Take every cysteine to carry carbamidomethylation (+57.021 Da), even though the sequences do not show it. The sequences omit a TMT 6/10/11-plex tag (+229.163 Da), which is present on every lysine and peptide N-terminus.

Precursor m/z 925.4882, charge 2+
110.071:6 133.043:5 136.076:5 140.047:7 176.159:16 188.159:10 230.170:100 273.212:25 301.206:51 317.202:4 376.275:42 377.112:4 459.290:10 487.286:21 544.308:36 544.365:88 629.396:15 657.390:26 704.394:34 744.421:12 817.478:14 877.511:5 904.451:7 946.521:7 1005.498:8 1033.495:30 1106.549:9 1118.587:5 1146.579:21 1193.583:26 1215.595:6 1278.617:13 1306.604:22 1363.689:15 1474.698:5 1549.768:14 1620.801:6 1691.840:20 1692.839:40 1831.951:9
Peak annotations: immonium C(cam) = 133.043, tag ion = 230.170, a1 = 273.212, b1 = 301.206, y1 = 376.275, int SCE = 377.112, a2 = 459.290, b2 = 487.286, b3 = 544.308, y3 = 544.365, a4 = 629.396, b4 = 657.390, y4 = 704.394, b5 = 744.421, y5 = 817.478, b6 = 904.451, y6 = 946.521, a7 = 1005.498, b7 = 1033.495, y7 = 1106.549, a8 = 1118.587, b8 = 1146.579, y8 = 1193.583, a9 = 1278.617, b9 = 1306.604, y10 = 1363.689, b11 = 1474.698, y11 = 1549.768
Likeliest peptide: AWGISCELCPAK - near certain, 99%
Mass error: -0.7 ppm | Share of listed intensity explained: 83% | Bonds covered: 10 of 11 | Protein's organism: Nematostella vectensis | Neutral mass: 1848.962 Da | Residues the ladder does not order: P10-A11

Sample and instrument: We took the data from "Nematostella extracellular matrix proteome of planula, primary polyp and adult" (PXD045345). Sample: Nematostella vectensis. The sample: material: decellularized mesoglea (extracellular matrix). Digestion: trypsin. Recorded on Q Exactive.